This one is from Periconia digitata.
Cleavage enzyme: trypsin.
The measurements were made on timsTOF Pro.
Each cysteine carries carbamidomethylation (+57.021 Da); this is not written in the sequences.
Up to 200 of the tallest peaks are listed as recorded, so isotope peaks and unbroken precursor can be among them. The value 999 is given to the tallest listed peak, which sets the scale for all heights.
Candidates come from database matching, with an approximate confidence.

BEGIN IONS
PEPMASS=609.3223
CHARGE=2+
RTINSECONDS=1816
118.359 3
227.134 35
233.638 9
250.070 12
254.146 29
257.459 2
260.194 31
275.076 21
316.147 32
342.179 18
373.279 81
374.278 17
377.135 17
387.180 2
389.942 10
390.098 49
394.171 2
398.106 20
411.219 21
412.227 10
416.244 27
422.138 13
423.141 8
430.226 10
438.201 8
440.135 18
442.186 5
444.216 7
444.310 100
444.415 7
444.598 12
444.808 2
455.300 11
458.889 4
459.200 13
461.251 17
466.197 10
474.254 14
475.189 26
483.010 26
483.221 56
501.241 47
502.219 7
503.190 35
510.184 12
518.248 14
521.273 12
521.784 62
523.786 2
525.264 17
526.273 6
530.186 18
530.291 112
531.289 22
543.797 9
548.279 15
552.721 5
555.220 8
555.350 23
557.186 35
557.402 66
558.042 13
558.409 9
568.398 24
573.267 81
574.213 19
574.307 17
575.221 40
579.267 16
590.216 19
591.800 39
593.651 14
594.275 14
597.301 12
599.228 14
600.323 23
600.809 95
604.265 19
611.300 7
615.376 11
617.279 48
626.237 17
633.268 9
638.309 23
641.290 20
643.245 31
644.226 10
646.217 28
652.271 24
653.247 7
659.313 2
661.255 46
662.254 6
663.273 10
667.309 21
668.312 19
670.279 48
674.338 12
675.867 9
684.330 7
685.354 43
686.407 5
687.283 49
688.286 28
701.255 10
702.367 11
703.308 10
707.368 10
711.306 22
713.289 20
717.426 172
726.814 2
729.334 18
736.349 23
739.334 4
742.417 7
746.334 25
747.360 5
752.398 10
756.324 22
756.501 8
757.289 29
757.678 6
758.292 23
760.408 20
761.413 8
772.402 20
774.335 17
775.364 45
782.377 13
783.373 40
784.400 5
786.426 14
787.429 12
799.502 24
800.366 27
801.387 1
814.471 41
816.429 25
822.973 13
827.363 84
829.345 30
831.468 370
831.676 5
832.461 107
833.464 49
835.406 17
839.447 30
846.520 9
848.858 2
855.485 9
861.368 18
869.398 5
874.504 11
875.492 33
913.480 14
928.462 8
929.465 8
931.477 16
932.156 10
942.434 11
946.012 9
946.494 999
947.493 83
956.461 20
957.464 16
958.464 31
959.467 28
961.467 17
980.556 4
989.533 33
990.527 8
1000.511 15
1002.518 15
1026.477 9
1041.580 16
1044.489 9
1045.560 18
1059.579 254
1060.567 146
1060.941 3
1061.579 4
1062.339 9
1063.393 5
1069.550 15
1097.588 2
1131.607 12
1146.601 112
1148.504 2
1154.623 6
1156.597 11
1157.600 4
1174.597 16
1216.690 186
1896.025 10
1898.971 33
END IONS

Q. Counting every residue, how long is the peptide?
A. Its length is 11 residues.

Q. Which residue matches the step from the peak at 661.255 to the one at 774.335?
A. Measured gap 113.080 versus residue mass 113.084: a match to leucine or isoleucine (L/I).

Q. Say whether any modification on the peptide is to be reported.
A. None.

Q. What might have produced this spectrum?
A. ASLDNCIALLK
Match probability: 0.99

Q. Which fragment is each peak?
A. 254.146 [b3-H2O]; 260.194 [y2]; 275.076 [int(NC)]; 316.147 [int(SLD)]; 373.279 [y3]; 387.180 [b4]; 416.244 [y7++]; 444.310 [y4]; 459.200 [int(NCIA)]; 483.221 [b5-H2O]; 503.190 [int(LDNC)]; 521.784 [y9-NH3++]; 530.291 [y9++]; 557.402 [y5]; 558.409 [y5 isotope]; 600.323 [p-H2O++]; 600.809 [p-NH3++]; 643.245 [b6-H2O]; 644.226 [b6-NH3]; 661.255 [b6]; 662.254 [b6 isotope]; 717.426 [y6]; 756.324 [b7-H2O]; 774.335 [b7]; 827.363 [b8-H2O]; 831.468 [y7]; 946.494 [y8]; 947.493 [y8 isotope]; 958.464 [b9]; 959.467 [b9 isotope]; 1041.580 [y9-H2O]; 1059.579 [y9]; 1146.601 [y10]

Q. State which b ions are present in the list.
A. b4, b6, b7 and b9.

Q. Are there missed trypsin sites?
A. It has none.